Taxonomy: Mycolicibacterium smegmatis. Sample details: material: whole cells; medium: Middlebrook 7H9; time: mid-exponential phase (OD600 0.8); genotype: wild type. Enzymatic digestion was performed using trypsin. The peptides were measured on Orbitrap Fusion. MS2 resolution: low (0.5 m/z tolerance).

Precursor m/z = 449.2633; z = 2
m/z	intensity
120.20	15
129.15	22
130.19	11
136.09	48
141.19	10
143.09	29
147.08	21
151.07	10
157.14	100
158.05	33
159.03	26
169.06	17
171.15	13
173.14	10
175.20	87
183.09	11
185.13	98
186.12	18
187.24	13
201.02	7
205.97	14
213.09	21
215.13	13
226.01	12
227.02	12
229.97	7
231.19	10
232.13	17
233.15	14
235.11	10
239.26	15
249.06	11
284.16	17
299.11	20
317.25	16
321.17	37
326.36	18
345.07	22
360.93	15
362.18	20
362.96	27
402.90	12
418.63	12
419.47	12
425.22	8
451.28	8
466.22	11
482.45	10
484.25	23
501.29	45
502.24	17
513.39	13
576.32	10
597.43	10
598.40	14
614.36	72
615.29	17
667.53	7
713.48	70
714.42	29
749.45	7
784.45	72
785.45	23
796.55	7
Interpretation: IAVLYYR - 0.99
PTMs: none | Formula: C44H68N10O10 | Monoisotopic mass: 896.5120 Da | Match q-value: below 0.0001 | Organism: Mycolicibacterium smegmatis | Residues whose order the peaks leave open: none
Fragment annotation:
175.20	y(1)
501.29	y(3)
614.36	y(4)
713.48	y(5)
784.45	y(6)
185.13	b(2)
284.16	b(3)
321.17	y(2)-NH3
484.25	y(3)-NH3
157.14	a(2) or y(1)-H2O
136.09	Imm-Y
502.24	y(3) iso1
615.29	y(4) iso1
714.42	y(5) iso1
785.45	y(6) iso1